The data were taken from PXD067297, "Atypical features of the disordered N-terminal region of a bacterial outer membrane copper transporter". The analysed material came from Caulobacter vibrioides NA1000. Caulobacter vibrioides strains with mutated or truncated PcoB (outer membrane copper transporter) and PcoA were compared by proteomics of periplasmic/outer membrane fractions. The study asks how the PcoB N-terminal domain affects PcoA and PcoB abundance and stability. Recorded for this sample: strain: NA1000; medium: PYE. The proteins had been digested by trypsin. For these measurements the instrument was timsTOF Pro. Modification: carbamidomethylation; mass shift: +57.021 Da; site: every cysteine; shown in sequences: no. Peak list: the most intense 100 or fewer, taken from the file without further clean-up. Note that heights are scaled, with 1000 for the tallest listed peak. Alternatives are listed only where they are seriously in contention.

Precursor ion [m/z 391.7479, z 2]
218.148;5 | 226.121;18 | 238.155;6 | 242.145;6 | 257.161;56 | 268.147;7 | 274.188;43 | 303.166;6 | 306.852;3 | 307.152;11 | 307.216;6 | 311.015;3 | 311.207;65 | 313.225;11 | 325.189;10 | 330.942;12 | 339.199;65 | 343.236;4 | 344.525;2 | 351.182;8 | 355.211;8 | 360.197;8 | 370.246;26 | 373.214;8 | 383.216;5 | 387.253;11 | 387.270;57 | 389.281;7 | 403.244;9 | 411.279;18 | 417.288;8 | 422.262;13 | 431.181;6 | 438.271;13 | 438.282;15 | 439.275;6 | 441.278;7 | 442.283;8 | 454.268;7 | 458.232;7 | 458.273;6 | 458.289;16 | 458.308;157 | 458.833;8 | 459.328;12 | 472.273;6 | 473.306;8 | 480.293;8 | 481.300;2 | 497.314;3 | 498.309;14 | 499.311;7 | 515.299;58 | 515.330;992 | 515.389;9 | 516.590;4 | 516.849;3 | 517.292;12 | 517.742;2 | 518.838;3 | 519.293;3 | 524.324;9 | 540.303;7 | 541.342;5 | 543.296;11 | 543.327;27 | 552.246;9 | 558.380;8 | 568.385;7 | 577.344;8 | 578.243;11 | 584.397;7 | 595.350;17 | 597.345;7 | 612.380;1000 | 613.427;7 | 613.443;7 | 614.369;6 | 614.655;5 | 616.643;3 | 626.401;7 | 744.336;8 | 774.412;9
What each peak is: 274.188 y2 +VR, 387.270 y3 +I, 458.308 y4 +A, 515.330 y5 +G, 612.380 y6 +P, 325.189 b4, 257.161 y2-NH3, 370.246 y3-NH3, 441.278 y4-NH3, 498.309 y5-NH3, 595.350 y6-NH3, 226.121 int PGA, 438.271 int PGAIV, 439.275 int PGAIV isotope, 499.311 y5-NH3 isotope
Peptide call: AVPGAIVR
Confidence in the match: 0.99
Chemical formula: C35H63N11O9
Cleavages seen: 5 of 7